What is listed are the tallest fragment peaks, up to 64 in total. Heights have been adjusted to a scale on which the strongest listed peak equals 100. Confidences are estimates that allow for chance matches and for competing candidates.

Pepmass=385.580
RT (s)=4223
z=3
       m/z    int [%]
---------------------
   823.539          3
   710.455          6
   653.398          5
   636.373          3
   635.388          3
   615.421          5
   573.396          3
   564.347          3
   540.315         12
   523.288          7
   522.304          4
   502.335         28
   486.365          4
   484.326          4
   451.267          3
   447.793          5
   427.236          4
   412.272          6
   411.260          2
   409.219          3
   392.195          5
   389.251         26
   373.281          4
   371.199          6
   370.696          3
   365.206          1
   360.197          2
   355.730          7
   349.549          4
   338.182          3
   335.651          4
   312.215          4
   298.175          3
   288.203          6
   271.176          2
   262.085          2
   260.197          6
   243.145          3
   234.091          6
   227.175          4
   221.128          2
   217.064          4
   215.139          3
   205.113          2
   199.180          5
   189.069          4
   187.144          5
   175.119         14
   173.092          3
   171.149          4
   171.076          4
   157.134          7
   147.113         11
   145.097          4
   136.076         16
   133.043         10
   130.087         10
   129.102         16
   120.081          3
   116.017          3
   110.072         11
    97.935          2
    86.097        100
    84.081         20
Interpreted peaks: y(1) +R (175.119); y(2) +L (288.203); y(3) +T (389.251); y(4) +L (502.335); y(5) +L (615.421); b(2) +KN (243.145); b(5) +PSL (540.315); b(6) +L (653.398); y(2)-NH3 (271.176); y(4)-H2O (484.326); y(8)-H2O++ (447.793); b(4)-H2O (409.219); b(4)-H2O++ (205.113); b(5)-H2O (522.304); b(5)-NH3 (523.288); b(6)-H2O (635.388); b(6)-NH3 (636.373); internal LT-CO (187.144); internal LL-CO (199.180); internal LT (215.139); internal LL (227.175); internal PSL (298.175); internal PSLL (411.260); imm. K-NH3 (84.081); imm. L/I (86.097)
Top candidate: KNPSLLLTLR
Certainty: 99%
Chemical formula: C52H95N15O14
Bond coverage: 6 of 9
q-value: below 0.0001
Source protein: Xaa-Pro dipeptidase (NEMVEDRAFT_v1g236342, A7RHF5)
Species: Nematostella vectensis
Neutral mass: 1153.718 Da

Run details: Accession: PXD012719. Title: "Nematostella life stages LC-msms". Source species: Nematostella vectensis. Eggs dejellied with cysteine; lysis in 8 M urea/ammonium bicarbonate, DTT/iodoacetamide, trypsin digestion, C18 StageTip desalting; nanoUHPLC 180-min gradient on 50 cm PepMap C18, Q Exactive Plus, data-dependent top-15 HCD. Digested with trypsin. The spectra were recorded with HCD fragmentation.